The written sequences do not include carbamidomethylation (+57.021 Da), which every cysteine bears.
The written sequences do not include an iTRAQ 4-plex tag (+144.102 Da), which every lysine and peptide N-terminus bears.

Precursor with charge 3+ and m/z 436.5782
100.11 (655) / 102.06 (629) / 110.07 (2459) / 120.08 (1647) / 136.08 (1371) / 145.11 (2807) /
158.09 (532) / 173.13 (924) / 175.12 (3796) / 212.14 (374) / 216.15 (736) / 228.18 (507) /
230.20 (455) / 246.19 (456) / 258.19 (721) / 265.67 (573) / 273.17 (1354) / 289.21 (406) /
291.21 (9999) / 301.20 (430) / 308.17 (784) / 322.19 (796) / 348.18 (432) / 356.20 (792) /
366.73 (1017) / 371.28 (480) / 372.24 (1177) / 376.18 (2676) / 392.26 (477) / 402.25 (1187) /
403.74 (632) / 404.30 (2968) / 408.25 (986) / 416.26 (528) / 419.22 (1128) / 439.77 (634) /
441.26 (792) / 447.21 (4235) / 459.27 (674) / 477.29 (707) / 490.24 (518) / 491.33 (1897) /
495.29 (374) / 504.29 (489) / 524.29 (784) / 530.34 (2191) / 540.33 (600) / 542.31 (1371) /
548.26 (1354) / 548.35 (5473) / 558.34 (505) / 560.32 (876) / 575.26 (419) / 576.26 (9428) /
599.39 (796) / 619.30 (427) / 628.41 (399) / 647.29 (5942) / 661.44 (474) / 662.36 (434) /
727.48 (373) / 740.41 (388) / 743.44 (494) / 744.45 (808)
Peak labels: 291.21 = y1, 404.30 = y2, 491.33 = y3, 548.35 = y4, 661.44 = y5, 216.15 = b1, 376.18 = b2, 447.21 = b3, 576.26 = b4, 647.29 = b5, 530.34 = y4-18, 265.67 = y4-18(2+), 348.18 = a2, 419.22 = a3, 548.26 = a4, 619.30 = a5, 102.06 = E immonium, 145.11 = intact tag
Plausible peptides:
  ACAEALGSLK (99%)
Share of listed intensity explained: 59%
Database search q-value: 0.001
Neutral mass: 1306.713 Da
Order taken from the database: none

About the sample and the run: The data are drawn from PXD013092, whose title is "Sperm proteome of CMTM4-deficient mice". Organism of origin: Mus musculus. Sample details: material: sperm; itraq mix: Cmtm4 knockout and wild type. Digestion of the proteins employed trypsin. MS instrument: Q Exactive.